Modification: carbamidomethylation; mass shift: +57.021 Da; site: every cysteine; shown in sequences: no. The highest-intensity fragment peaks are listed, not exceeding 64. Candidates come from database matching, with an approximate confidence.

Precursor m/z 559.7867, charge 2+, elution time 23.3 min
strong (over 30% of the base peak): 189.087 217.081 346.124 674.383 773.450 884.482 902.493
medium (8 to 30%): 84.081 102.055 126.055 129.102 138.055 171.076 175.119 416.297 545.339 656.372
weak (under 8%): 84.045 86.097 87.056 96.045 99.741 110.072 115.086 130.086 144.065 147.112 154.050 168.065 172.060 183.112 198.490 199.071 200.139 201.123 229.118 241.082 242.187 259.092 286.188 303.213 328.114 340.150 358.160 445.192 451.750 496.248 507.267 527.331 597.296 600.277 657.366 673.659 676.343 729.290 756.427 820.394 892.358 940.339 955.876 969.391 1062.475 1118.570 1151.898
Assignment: SEEVEELKR
Match probability: 0.99
Close rivals: none close
Chemical formula: C46H79N13O19 | Theoretical neutral mass: 1117.5615 Da | Explained intensity: 83% | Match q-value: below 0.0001 | Order not fixed by the main ion series: S1-E2
Assigned peaks: 84.05 (E-H2O immonium) | 84.08 (K-NH3 immonium) | 86.10 (L/I immonium) | 102.06 (E immonium) | 175.12 (y1) | 189.09 (a2) | 199.07 (b2-H2O) | 201.12 (int(EV-CO)) | 217.08 (b2) | 229.12 (int(EV)) | 241.08 (int(EE-H2O)) | 242.19 (int(LK)) | 259.09 (int(EE)) | 286.19 (y2-NH3) | 303.21 (y2) | 328.11 (b3-H2O) | 340.15 (int(EEV-H2O)) | 346.12 (b3) | 358.16 (int(EEV)) | 416.30 (y3) | 445.19 (b4) | 451.75 (y7++) | 507.27 (y8-H2O++) | 527.33 (y4-H2O) | 545.34 (y4) | 656.37 (y5-H2O) | 674.38 (y5) | 756.43 (y6-NH3) | 773.45 (y6) | 884.48 (y7-H2O) | 902.49 (y7) | 1118.57 (parent)

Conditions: In terms of species, the sample is from Schistosoma mansoni. Recorded for this sample: material: esophageal fragment of adult worm; time: adult, 45 days after mouse infection. The digesting enzyme was trypsin. The mass spectrometer used for acquisition was Q Exactive HF.